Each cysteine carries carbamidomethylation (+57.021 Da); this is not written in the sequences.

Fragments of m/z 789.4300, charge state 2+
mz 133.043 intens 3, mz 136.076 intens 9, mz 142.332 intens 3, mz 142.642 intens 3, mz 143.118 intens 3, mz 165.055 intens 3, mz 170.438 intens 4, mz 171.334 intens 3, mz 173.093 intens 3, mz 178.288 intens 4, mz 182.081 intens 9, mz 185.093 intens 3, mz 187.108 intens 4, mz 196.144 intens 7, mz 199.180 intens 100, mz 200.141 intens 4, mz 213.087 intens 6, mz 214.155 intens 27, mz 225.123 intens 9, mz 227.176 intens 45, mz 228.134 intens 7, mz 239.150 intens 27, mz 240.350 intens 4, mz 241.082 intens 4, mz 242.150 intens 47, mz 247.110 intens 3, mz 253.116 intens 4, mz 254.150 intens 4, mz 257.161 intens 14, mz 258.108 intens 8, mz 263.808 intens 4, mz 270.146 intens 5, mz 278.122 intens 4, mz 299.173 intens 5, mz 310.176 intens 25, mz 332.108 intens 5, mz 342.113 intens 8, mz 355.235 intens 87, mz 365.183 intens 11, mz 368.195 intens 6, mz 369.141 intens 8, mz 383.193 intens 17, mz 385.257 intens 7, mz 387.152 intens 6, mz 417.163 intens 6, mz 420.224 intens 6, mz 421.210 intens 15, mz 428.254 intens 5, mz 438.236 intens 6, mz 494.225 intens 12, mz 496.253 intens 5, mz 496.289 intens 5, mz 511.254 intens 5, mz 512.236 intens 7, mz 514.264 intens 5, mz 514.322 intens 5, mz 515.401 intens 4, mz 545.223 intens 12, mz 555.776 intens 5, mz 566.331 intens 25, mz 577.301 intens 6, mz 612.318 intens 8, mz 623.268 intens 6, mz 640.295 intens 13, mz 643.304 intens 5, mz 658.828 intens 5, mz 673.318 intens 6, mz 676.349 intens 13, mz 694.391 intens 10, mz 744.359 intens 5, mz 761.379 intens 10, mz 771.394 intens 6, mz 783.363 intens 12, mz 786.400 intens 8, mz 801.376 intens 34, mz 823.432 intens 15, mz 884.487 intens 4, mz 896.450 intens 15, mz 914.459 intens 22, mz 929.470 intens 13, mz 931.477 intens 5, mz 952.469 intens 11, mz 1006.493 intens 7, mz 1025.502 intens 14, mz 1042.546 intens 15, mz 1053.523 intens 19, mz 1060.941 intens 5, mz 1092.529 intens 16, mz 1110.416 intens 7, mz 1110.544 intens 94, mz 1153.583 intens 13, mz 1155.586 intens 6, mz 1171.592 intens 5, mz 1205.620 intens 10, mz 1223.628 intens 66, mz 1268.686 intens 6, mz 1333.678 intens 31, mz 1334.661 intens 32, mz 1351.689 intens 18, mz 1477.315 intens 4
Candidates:
  IIQLGTEEQKQKY (99%)
Mods: none; Molecular formula: C70H116N18O23; Theoretical neutral mass: 1576.8461 Da; Precursor mass error: -0.4 ppm; Share of listed intensity explained: 63%; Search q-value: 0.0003; Protein: Short/branched chain specific acyl-CoA dehydrogenase, mitochondrial (acdh-3, O44549); Neutral mass: 1576.845 Da; Stretches of unproven order: none
Ions assigned: 199.180 = a2, 1110.544 = y9, 355.235 = b3, 1223.628 = y10, 242.150 = int. IQ, 227.176 = b2, 1334.661 = y11-NH3, 1333.678 = y11-H2O, 214.155 = int. IQ-CO, 310.176 = y2, 566.331 = y4, 1053.523 = y8, 1351.689 = y11, 1092.529 = y9-H2O, 823.432 = y6, 421.210 = y3-NH3, 257.161 = int. QK, 676.349 = y11++, 952.469 = y7, 1205.620 = y10-H2O, 694.391 = y5, 182.081 = y1, 136.076 = Imm-Y, 258.108 = int. EQ, 612.318 = y10++, 369.141 = int. EEQ-H2O, 385.257 = int. KQK, 420.224 = y3-H2O, 387.152 = int. EEQ, 417.163 = int. GTEE, 1268.686 = b11, 438.236 = y3, 514.264 = int. EQKQ, 299.173 = int. QLG, 555.776 = y9++

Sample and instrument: The material is from Caenorhabditis elegans. Recorded for this sample: strain: syp-4::ha(ie29); gfp::cosa-1(meIs8); genotype: HA-tagged SYP-4, GFP-tagged COSA-1; material: meiotic nuclei from germline; time: young adult (48 hours after L1); medium: peptone-enriched nematode growth medium with E. coli OP50; treatment: bait: anti-HA antibody (SYP-4::HA); extract: anti-HA immunoprecipitation, in-gel digestion. Enzyme used for proteolysis: chymotrypsin.